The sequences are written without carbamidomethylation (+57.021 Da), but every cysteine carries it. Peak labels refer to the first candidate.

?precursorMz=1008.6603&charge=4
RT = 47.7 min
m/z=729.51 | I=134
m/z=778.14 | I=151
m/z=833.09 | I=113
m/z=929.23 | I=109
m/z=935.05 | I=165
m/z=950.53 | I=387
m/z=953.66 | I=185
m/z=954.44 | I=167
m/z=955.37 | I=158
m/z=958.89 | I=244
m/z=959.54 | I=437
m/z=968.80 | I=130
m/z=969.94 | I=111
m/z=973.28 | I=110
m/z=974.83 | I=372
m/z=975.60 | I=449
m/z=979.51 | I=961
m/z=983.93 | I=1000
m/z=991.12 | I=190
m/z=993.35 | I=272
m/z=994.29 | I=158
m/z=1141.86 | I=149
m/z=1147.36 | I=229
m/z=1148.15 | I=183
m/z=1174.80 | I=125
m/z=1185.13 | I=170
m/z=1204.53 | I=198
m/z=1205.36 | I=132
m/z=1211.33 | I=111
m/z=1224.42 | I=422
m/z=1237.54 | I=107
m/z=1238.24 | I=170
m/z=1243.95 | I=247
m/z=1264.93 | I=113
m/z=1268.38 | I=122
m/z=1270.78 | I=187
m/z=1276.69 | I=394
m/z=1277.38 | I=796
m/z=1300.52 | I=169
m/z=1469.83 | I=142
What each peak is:
b(23) 2+ 1277.38
b(18)-H2O 2+ 968.80
Peptide call: SSCEGTECQNGANCVDQGSRPVCQCLPGFGGPECEK - about even

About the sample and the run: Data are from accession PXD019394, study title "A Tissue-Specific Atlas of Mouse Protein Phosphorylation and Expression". The specimen is from Mus musculus. Sample details: run type: fraction series; material: testis; extract: phosphopeptides, SCX-IMAC enrichment; fraction: 7. Protein digestion was performed with trypsin. Tandem mass spectra were obtained on LTQ Orbitrap by means of CID fragmentation. Low-resolution MS/MS; allow 0.5 m/z on fragment masses.